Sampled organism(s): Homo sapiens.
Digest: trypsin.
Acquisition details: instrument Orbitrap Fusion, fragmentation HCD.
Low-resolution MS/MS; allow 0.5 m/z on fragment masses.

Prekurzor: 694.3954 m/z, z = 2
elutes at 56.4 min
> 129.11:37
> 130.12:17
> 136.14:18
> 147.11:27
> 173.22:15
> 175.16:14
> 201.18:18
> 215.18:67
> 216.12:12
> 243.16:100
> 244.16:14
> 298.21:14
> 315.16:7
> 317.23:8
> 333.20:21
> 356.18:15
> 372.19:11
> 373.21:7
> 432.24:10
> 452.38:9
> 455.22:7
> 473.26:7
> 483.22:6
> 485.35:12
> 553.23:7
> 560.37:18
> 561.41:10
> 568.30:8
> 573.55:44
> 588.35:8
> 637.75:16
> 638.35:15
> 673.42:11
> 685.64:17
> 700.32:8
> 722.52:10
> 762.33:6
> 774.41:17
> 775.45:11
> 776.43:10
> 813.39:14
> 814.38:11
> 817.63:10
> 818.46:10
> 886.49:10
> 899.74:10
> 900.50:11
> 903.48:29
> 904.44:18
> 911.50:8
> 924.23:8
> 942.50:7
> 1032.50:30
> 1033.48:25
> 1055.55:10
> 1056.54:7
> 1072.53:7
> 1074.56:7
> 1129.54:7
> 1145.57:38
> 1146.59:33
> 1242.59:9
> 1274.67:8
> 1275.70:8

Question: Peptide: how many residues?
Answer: Length: 11 residues.

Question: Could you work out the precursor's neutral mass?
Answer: That works out to 1386.776 Da: (m/z − 1.00728) × 2.

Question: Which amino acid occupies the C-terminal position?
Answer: Lysine, i.e. K.

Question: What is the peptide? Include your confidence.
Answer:
- IELEETIKVWK (confidence 0.99)

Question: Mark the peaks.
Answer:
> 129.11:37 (y1-H2O)
> 130.12:17 (unassigned)
> 136.14:18 (unassigned)
> 147.11:27 (y1)
> 173.22:15 (unassigned)
> 175.16:14 (unassigned)
> 201.18:18 (unassigned)
> 215.18:67 (a2)
> 216.12:12 (unassigned)
> 243.16:100 (b2)
> 244.16:14 (unassigned)
> 298.21:14 (unassigned)
> 315.16:7 (y2-H2O)
> 317.23:8 (unassigned)
> 333.20:21 (y2)
> 356.18:15 (b3)
> 372.19:11 (unassigned)
> 373.21:7 (unassigned)
> 432.24:10 (y3)
> 452.38:9 (y7++)
> 455.22:7 (unassigned)
> 473.26:7 (unassigned)
> 483.22:6 (unassigned)
> 485.35:12 (b4)
> 553.23:7 (unassigned)
> 560.37:18 (y4)
> 561.41:10 (unassigned)
> 568.30:8 (unassigned)
> 573.55:44 (y9++)
> 588.35:8 (unassigned)
> 637.75:16 (y10++)
> 638.35:15 (unassigned)
> 673.42:11 (y5)
> 685.64:17 (prec-H2O++)
> 700.32:8 (unassigned)
> 722.52:10 (unassigned)
> 762.33:6 (unassigned)
> 774.41:17 (y6)
> 775.45:11 (y6 13C)
> 776.43:10 (unassigned)
> 813.39:14 (unassigned)
> 814.38:11 (unassigned)
> 817.63:10 (unassigned)
> 818.46:10 (unassigned)
> 886.49:10 (y7-NH3)
> 899.74:10 (unassigned)
> 900.50:11 (unassigned)
> 903.48:29 (y7)
> 904.44:18 (y7 13C)
> 911.50:8 (unassigned)
> 924.23:8 (unassigned)
> 942.50:7 (unassigned)
> 1032.50:30 (y8)
> 1033.48:25 (y8 13C)
> 1055.55:10 (b9)
> 1056.54:7 (b9 13C)
> 1072.53:7 (unassigned)
> 1074.56:7 (unassigned)
> 1129.54:7 (unassigned)
> 1145.57:38 (y9)
> 1146.59:33 (y9 13C)
> 1242.59:9 (unassigned)
> 1274.67:8 (y10)
> 1275.70:8 (unassigned)

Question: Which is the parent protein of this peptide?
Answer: NADH dehydrogenase [ubiquinone] 1 alpha subcomplex subunit 6 (NDUFA6, P56556), residues 88 to 98.